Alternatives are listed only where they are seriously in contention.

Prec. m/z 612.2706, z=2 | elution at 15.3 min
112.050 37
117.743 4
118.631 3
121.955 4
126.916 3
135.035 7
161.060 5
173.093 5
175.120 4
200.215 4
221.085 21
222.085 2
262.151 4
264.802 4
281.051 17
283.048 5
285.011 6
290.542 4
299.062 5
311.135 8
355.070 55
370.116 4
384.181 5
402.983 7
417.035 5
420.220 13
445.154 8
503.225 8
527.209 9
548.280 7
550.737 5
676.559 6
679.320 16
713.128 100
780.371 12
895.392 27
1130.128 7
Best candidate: EAQDTMQGTSR (very strong, 99%)
Formula: C46H78N16O21S | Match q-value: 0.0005 | Protein: Laminin subunit beta-3 (LAMB3, Q13751) | Residues: 996-1006
Assignments: a2 = 173.093; y1 = 175.120; y2 = 262.151; b3-H2O = 311.135; y4 = 420.220; y9-H2O++ = 503.225; b5-H2O = 527.209; y5 = 548.280; y6 = 679.320; y7 = 780.371; y8 = 895.392

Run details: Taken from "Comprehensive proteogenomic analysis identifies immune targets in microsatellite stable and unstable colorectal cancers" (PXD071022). The specimen is from Homo sapiens. Recorded for this sample: material: primary tumor tissue (colon); clinical group: colorectal adenocarcinoma; extract: HLA class I peptides (W6/32 immunoprecipitation). Digestion protocol: none (no protease). MS/MS acquired on Orbitrap Ascend.